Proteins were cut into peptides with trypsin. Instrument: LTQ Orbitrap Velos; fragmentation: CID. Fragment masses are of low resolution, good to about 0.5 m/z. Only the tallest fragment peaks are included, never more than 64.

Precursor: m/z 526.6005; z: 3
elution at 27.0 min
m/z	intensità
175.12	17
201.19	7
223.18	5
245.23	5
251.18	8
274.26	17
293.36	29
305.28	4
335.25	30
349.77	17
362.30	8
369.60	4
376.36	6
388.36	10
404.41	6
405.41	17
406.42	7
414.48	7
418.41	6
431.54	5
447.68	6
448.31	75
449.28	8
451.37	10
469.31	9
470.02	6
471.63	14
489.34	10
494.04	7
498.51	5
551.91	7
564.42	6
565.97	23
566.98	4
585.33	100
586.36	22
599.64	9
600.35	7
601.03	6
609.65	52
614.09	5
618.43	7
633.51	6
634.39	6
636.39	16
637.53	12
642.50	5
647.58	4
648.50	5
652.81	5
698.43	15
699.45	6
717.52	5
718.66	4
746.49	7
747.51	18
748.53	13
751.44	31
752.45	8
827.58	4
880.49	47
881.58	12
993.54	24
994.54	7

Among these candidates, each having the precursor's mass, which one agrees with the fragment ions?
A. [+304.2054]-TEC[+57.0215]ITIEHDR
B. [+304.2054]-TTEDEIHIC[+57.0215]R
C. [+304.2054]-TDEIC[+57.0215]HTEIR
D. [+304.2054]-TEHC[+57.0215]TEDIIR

Best fit: B
Looking at matched b and y ions, we get 4 for A, 16 for B, 3 for C and 5 for D.

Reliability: 99%
Fragment ions: 175.12 y(1); 335.25 y(2); 448.31 y(3); 585.33 y(4); 293.36 y(4)^2; 698.43 y(5); 349.77 y(5)^2; 827.58 y(6); 414.48 y(6)^2; 471.63 y(7)^2; 636.39 b(3); 751.44 b(4); 880.49 b(5); 993.54 b(6); 565.97 b(7)^2; 405.41 y(6)-H2O^2; 489.34 b(2)-H2O; 618.43 b(3)-H2O; 449.28 y(3) iso1; 586.36 y(4) iso1; 699.45 y(5) iso1; 752.45 b(4) iso1; 881.58 b(5) iso1; 994.54 b(6) iso1